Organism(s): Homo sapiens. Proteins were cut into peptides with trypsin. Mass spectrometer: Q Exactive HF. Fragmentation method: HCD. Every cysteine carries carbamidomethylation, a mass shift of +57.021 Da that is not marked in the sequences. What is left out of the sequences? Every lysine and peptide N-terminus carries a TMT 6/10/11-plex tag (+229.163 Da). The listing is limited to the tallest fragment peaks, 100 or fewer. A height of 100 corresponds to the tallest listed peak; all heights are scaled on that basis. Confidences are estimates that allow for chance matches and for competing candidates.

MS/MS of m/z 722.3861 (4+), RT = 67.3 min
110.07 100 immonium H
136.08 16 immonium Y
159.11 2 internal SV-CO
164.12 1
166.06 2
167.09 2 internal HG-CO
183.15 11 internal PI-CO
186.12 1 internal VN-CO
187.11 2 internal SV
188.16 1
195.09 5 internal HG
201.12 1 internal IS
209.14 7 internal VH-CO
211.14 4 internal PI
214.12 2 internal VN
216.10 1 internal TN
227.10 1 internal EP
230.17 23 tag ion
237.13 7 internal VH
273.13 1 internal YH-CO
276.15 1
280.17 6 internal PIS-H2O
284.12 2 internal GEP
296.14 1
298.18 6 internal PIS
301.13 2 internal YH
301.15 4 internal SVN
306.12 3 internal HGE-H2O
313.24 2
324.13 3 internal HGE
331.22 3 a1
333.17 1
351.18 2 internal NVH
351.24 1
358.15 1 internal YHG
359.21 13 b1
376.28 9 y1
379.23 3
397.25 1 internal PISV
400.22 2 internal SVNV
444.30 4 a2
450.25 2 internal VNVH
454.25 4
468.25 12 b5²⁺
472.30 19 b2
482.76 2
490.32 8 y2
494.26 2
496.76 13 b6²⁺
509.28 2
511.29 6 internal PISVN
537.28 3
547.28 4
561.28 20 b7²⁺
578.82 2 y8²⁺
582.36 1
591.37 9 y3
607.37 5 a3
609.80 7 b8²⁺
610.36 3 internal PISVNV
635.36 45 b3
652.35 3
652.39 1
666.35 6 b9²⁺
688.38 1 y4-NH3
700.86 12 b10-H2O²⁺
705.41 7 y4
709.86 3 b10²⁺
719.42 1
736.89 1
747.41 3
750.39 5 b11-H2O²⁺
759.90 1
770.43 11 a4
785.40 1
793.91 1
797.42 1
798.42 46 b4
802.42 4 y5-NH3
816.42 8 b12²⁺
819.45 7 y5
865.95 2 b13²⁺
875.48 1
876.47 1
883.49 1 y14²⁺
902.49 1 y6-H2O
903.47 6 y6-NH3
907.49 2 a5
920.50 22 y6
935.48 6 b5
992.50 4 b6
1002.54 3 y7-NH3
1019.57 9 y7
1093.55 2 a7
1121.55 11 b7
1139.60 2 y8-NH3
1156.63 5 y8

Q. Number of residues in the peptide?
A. Length: 21 residues.

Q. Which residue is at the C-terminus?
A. K (lysine).

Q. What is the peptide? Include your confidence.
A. EIYYHGEPISVNVHVTNNTNK, 0.99

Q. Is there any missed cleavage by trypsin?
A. Missed cleavages: none.

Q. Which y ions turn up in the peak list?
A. y1, y2, y3, y4, y5, y6, y7, y8 and y14.